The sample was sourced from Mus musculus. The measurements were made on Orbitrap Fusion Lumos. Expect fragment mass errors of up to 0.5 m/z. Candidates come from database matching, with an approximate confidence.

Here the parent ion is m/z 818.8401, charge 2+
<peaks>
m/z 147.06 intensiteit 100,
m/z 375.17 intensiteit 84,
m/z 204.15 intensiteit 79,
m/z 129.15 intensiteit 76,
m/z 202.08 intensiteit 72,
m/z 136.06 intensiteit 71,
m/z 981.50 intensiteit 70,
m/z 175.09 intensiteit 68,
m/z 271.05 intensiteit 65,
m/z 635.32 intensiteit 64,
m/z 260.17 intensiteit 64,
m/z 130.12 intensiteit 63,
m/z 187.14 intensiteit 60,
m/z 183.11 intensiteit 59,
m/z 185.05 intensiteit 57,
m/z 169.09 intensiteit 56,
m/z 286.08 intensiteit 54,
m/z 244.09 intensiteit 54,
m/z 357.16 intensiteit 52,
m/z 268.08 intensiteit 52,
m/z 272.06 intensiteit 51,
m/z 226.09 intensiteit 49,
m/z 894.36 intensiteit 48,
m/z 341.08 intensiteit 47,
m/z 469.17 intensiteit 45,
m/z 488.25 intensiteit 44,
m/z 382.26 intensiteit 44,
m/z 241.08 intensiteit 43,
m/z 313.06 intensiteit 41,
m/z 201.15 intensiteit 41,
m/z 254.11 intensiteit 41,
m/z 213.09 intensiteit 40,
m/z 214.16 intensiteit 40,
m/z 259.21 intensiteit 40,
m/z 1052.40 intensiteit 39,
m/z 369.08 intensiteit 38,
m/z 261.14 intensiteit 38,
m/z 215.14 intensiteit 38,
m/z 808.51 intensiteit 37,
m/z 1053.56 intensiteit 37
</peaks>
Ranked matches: {"SNSS(+79.97)EASSGDFLDLK": "more likely than not, 75%", "SNS(+79.97)SEASSGDFLDLK": "less likely, 20%"}
Taxon: Mus musculus | Measured neutral mass: 1635.666 Da
Fragment ions (best match):
- y1, 147.06
- y2, 260.17
- y3, 375.17
- y4, 488.25
- y5, 635.32
- y8, 894.36
- y9, 981.50
- y10, 1052.40
- b2, 202.08
- b2-NH3, 185.05
- b3-H2O, 271.05